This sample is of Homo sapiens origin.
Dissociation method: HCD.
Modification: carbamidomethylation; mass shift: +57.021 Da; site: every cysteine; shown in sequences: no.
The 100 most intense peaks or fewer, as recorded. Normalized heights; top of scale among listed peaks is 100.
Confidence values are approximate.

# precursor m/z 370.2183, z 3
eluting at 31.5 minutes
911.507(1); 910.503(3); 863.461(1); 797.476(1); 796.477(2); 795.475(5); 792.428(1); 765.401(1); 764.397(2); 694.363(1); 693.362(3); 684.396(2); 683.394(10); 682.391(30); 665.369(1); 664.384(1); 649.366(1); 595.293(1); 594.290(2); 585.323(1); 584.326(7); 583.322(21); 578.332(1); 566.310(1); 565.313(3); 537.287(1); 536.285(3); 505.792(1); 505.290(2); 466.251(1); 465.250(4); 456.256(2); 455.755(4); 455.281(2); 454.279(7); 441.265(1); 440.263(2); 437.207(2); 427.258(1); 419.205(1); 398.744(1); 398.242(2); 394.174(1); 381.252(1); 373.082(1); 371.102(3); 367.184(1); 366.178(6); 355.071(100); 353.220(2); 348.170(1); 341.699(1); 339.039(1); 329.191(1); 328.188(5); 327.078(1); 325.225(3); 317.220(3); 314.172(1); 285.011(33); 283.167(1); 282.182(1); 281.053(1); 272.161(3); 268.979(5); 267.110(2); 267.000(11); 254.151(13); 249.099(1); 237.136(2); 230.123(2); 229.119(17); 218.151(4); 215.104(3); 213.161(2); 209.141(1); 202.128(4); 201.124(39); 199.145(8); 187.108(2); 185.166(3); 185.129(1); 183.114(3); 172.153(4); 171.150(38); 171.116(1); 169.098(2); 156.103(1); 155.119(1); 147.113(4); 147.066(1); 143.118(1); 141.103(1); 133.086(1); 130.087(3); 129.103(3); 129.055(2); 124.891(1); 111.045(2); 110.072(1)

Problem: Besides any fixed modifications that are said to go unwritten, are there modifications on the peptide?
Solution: Yes, namely deamidation on Q6.

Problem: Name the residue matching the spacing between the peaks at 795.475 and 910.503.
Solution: Subtraction gives 115.028, which matches the residue mass of aspartate (D) (115.027).

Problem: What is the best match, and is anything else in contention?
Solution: VVDLVQ[+0.9840]HVAK (prob. 99%)

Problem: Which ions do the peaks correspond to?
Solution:
y2-NH3 201.124
a2 171.150
y6 682.391
y5 583.322
int DL 229.119
y6 M+1 683.394
b2 199.145
y4 454.279
y5 M+1 584.326
int VQ[+0.9840]H 366.178
y7 795.475
int VDL 328.188
y1 147.113
a2 M+1 172.153
y8++ 455.755
y2 218.151
int VQ[+0.9840]HV 465.250
y2-NH3 M+1 202.128
y3 317.220
int VD 215.104
y1-H2O 129.103
y8 910.503
int LV-CO 185.166
y1-NH3 130.087
y6 M+2 684.396
y8++ M+1 456.256
int HV 237.136
y7 M+1 796.477
y9++ 505.290
int DL M+1 230.123
int VD-CO 187.108
y4 M+1 455.281
int Q[+0.9840]H 267.110
y7++ 398.242
int LV 213.161
y8 M+1 911.507
y6++ 341.699
int VQ[+0.9840]H M+1 367.184
int VQ[+0.9840]HV M+1 466.251
y6-NH3 665.369
H immonium 110.072
b3 314.172
y7++ M+1 398.744
y9++ M+1 505.792
y7 M+2 797.476
int VDL M+1 329.191
b7 792.428
b4 427.258
int HV-CO 209.141